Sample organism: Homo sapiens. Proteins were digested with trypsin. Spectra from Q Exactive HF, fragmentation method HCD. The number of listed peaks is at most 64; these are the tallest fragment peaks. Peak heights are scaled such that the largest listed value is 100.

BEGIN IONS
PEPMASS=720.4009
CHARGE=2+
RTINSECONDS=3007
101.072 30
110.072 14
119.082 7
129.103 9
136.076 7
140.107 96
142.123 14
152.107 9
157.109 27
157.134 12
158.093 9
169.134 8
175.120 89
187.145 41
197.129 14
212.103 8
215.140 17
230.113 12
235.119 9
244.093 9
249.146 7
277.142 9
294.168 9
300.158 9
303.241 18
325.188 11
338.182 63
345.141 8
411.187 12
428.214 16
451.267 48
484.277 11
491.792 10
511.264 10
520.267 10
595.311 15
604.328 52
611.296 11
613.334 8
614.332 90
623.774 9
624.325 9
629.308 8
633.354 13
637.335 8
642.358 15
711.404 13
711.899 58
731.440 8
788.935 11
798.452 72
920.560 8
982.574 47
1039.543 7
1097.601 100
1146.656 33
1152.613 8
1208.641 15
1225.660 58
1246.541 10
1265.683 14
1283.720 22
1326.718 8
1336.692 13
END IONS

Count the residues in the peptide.
Its length is 10 residues.

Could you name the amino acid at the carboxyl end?
Arginine, symbol R.

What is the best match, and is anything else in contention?
LTQDK[+56.0262]K[+56.0262]YLYR (0.90)

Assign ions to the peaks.
101.072 (imm. Q); 136.076 (imm. Y); 157.109 (y1-H2O); 158.093 (y1-NH3); 175.120 (y1); 187.145 (a2); 197.129 (b2-H2O); 212.103 (int TQ-H2O); 215.140 (b2); 230.113 (int TQ); 244.093 (int QD); 300.158 (int DK[+56.0262]); 325.188 (b3-H2O); 338.182 (y2); 345.141 (int TQD); 428.214 (int QDK[+56.0262]); 451.267 (y3); 484.277 (int DK[+56.0262]K[+56.0262]); 491.792 (y6++); 604.328 (y8-H2O++); 613.334 (y8++); 614.332 (y4); 798.452 (y5); 982.574 (y6); 1097.601 (y7); 1208.641 (y8-NH3); 1225.660 (y8); 1265.683 (b9); 1326.718 (y9)